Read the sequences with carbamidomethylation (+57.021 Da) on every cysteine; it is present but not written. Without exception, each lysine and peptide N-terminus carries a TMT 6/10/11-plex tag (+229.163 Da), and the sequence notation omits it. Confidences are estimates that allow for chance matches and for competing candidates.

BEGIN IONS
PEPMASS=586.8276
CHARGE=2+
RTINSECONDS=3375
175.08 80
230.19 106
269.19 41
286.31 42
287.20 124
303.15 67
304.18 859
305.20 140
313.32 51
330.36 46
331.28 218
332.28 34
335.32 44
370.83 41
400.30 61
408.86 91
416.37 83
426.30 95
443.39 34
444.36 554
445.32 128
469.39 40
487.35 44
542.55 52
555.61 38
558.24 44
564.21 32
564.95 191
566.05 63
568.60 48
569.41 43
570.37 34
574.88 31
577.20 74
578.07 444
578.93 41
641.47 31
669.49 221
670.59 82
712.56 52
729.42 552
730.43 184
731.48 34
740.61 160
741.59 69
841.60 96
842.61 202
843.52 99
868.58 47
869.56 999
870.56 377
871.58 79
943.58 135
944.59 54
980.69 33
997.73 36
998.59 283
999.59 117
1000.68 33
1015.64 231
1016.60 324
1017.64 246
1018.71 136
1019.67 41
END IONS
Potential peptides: {"TLPQAEER": "99%"}
Mods: only the fixed ones; Molecular formula: C47[13C]4H86N13[15N]O17; Calculated mass: 1171.6400 Da; Share of listed intensity explained: 68%; Cleavages seen: 6 of 7; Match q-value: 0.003
Fragment matches: b6 at 869.56, y2 at 304.18, b2 at 444.36, y6 at 729.42, p-H2O 2+ at 578.07, b6 isotope at 870.56, b7 at 998.59, b4 at 669.49, b1 at 331.28, y7 at 842.61, y6 isotope at 730.43, b5 at 740.61, b2 isotope at 445.32, y2-NH3 at 287.20, b7 isotope at 999.59, y7 isotope at 843.52, a6 at 841.60, b2-H2O at 426.30, a2 at 416.37, b4 isotope at 670.59, y1 at 175.08, b5 isotope at 741.59, a5 at 712.56, y4-NH3 at 487.35, b7-H2O at 980.69, a4 at 641.47

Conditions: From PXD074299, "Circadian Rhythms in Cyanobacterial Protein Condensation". The sample originates from Synechococcus elongatus PCC 7942 = FACHB-805. Sample details: strain: PCC 7942; time: dawn; extract: insoluble pellet fraction. Enzyme used for proteolysis: trypsin. Fragment spectra were generated by CID and measured on Orbitrap Fusion Lumos. Expect fragment mass errors of up to 0.5 m/z.